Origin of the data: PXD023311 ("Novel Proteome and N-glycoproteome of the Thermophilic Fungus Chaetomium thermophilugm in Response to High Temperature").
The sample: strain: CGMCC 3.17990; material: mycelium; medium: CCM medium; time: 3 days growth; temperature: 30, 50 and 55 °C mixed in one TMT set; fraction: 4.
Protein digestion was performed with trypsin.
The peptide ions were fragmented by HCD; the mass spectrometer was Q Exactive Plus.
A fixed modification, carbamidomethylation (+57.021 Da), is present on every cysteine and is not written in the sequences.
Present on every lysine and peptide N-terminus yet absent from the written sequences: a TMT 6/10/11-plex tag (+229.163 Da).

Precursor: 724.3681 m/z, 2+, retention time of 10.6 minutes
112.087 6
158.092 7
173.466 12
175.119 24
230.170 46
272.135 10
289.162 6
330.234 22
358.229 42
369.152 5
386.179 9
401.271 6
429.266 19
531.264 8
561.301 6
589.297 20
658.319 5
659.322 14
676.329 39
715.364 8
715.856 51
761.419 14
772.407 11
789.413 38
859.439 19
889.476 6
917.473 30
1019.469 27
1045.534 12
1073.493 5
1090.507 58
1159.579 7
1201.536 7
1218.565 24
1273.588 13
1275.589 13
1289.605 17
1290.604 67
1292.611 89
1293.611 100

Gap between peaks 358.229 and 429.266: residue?
The match is alanine (A): gap 71.037, residue mass 71.037.

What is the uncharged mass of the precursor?
1446.722 Da, i.e. (m/z − 1.00728) × 2.

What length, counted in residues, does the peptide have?
Peptide length = 10 residues.

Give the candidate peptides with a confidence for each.
QACSIQQNNR
Probability correct: 99%

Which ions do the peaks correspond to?
112.087 immonium R-17 | 158.092 y1-17 | 175.119 y1 | 230.170 whole tag | 272.135 y2-17 | 289.162 y2 | 330.234 a1 | 358.229 b1 | 386.179 y3-17 | 401.271 a2 | 429.266 b2 | 531.264 y4 | 561.301 a3 | 589.297 b3 | 658.319 b4-18 | 659.322 y5 | 676.329 b4 | 715.364 prec-18^2+ | 715.856 prec-17^2+ | 761.419 a5 | 772.407 y6 | 789.413 b5 | 859.439 y7 | 889.476 a6 | 917.473 b6 | 1019.469 y8 | 1045.534 b7 | 1090.507 y9 | 1159.579 b8